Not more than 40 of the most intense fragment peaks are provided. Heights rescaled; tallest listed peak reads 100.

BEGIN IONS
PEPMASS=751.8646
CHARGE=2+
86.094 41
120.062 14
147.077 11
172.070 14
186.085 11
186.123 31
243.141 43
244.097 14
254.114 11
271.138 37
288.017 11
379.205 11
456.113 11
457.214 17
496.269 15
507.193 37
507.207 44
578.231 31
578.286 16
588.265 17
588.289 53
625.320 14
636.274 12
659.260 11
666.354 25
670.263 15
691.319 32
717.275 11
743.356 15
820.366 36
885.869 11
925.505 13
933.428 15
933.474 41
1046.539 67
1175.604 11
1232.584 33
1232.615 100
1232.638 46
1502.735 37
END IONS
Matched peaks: 507.193 y_4 | 578.231 y_5 | 691.319 y_6 | 820.366 y_7 | 933.428 y_8 | 1046.539 y_9 | 588.289 y_10^2+ | 1232.584 y_11 | 172.070 b_1 | 271.138 b_2 | 925.505 b_8 | 254.114 b_2-17 | 666.354 b_6-17 | 243.141 a_2 | 743.356 prec-17^2+ | 86.094 immonium L/I
Peptide call: (cam)-NVGEILELAGC(cam)DR
Match confidence: 0.75
Also possible: -
Observed mass: 1501.715 Da

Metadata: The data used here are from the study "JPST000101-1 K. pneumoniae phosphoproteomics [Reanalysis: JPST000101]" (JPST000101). The biological material was derived from Klebsiella pneumoniae. The proteins had been digested by trypsin. Spectra from TripleTOF 5600.